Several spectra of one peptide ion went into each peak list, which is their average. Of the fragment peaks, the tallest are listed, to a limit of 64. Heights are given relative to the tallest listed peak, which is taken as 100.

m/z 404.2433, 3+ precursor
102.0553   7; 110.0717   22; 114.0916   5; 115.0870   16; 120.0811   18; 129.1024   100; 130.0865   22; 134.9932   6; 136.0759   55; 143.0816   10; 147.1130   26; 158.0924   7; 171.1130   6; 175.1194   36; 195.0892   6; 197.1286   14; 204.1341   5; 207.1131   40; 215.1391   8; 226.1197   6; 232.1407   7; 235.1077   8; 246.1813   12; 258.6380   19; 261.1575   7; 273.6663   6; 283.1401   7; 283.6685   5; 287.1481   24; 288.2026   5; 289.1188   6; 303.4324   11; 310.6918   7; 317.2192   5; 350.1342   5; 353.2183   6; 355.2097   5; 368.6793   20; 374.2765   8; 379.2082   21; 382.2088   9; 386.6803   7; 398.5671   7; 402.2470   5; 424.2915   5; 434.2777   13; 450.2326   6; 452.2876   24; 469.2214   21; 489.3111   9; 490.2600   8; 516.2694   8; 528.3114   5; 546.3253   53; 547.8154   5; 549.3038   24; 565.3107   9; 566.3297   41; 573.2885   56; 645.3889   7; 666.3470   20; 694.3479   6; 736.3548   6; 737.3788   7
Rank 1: E[Glu->pyro-Glu]LKVNVGDKVK
Est. probability: 0.99
Modifications: cyclisation to pyroglutamate on E1; Elemental formula: C54H95N15O16; Theoretical neutral mass: 1209.7081 Da; Bond coverage: 7 of 10; Protein: Dihydrolipoyllysine-residue acetyltransferase component of pyruvate dehydrogenase complex (aceF, P06959); Position in protein: 260-270
Peak annotations: y1-H2O at 129.1024 | y5 at 546.3253 | b5 at 566.3297 | b2-H2O at 207.1131 | y1 at 147.1130 | b4 at 452.2876 | b5-NH3 at 549.3038 | y1-NH3 at 130.0865 | a2 at 197.1286 | b4-H2O at 434.2777 | y2 at 246.1813 | y3 at 374.2765 | prec-NH3+++ at 398.5671 | y6 at 645.3889 | b3 at 353.2183 | y5++ at 273.6663 | y5-H2O at 528.3114 | b5++ at 283.6685 | a4 at 424.2915

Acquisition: The origin of the sample is Escherichia coli. Spectra were acquired by HCD fragmentation.